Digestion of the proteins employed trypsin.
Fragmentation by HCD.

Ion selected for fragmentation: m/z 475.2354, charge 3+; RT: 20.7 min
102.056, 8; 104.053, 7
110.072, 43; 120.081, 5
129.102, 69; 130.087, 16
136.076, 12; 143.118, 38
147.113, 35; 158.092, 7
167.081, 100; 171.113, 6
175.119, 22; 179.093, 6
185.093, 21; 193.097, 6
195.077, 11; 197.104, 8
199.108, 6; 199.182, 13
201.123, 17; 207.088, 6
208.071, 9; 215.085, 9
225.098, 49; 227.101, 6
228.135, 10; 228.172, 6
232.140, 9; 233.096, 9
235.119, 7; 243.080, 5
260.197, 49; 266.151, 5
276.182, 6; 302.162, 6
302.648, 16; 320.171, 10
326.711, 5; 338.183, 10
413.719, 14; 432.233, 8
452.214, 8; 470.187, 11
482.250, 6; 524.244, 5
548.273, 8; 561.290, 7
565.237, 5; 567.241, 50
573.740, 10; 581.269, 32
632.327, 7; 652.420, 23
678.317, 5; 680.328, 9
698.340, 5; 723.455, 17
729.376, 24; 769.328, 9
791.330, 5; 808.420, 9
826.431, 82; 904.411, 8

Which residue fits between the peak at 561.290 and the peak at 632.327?
The peaks are 71.037 apart, matching alanine (A) with residue mass 71.037.

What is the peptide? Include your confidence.
EMLSHPPAGEDIK
ID confidence: near certain

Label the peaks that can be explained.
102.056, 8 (a1); 104.053, 7 (imm M)
110.072, 43 (imm H); 120.081, 5 (n/a)
129.102, 69 (y1-H2O); 130.087, 16 (y1-NH3)
136.076, 12 (n/a); 143.118, 38 (n/a)
147.113, 35 (y1); 158.092, 7 (n/a)
167.081, 100 (n/a); 171.113, 6 (n/a)
175.119, 22 (n/a); 179.093, 6 (n/a)
185.093, 21 (n/a); 193.097, 6 (n/a)
195.077, 11 (n/a); 197.104, 8 (n/a)
199.108, 6 (n/a); 199.182, 13 (n/a)
201.123, 17 (n/a); 207.088, 6 (n/a)
208.071, 9 (n/a); 215.085, 9 (n/a)
225.098, 49 (n/a); 227.101, 6 (n/a)
228.135, 10 (n/a); 228.172, 6 (n/a)
232.140, 9 (n/a); 233.096, 9 (a2)
235.119, 7 (n/a); 243.080, 5 (b2-H2O)
260.197, 49 (y2); 266.151, 5 (PPA internal)
276.182, 6 (n/a); 302.162, 6 (n/a)
302.648, 16 (n/a); 320.171, 10 (LSH-H2O internal)
326.711, 5 (n/a); 338.183, 10 (LSH internal)
413.719, 14 (y8²⁺); 432.233, 8 (n/a)
452.214, 8 (PPAGE internal); 470.187, 11 (PAGED internal)
482.250, 6 (y9²⁺); 524.244, 5 (n/a)
548.273, 8 (n/a); 561.290, 7 (y5)
565.237, 5 (n/a); 567.241, 50 (PPAGED internal)
573.740, 10 (n/a); 581.269, 32 (n/a)
632.327, 7 (y6); 652.420, 23 (n/a)
678.317, 5 (n/a); 680.328, 9 (n/a)
698.340, 5 (n/a); 723.455, 17 (n/a)
729.376, 24 (y7); 769.328, 9 (n/a)
791.330, 5 (n/a); 808.420, 9 (y8-H2O)
826.431, 82 (y8); 904.411, 8 (n/a)

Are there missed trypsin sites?
No.

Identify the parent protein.
ATP synthase subunit gamma, mitochondrial (EmuJ_000115600, A0A087VYT8), residues 115 to 127.